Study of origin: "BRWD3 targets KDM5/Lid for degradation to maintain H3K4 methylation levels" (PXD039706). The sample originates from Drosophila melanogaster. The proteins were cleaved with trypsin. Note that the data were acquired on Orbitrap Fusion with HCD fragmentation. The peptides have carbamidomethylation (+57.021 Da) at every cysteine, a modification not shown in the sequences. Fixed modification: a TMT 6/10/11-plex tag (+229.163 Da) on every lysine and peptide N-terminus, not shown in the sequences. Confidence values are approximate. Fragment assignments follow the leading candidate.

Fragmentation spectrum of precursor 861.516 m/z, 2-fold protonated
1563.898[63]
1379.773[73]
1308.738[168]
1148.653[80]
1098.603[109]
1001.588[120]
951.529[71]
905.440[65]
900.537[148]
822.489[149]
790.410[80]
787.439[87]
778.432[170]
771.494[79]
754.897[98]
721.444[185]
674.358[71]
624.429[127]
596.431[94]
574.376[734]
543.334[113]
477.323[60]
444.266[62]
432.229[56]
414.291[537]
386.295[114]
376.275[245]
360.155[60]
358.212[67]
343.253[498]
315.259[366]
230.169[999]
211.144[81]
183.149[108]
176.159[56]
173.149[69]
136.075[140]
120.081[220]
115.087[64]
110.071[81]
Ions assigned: 376.275 y1 +K, 477.323 y2 +T, 574.376 y3 +P, 721.444 y4 +F, 822.489 y5 +T, 951.529 y6 +E, 1098.603 y7 +F, 1308.738 y9 +PI, 1379.773 y10 +A, 343.253 b1 +I, 414.291 b2 +A, 624.429 b4 +PI, 771.494 b5 +F, 900.537 b6 +E, 1001.588 b7 +T, 1148.653 b8 +F, 315.259 a1, 386.295 a2, 596.431 a4, 183.149 internal PI-CO, 211.144 internal PI, 358.212 internal PIF, 120.081 imm(F), 230.169 intact tag
Ranking:
1) IAPIFETFPTK 99%
Chemical formula: C78[13C]8H134N14[15N]2O20; Protein match: Thioredoxin-like protein TXL (Txl, Q7KMR7); Taxon: Drosophila melanogaster; Residues the ladder does not order: P3-I4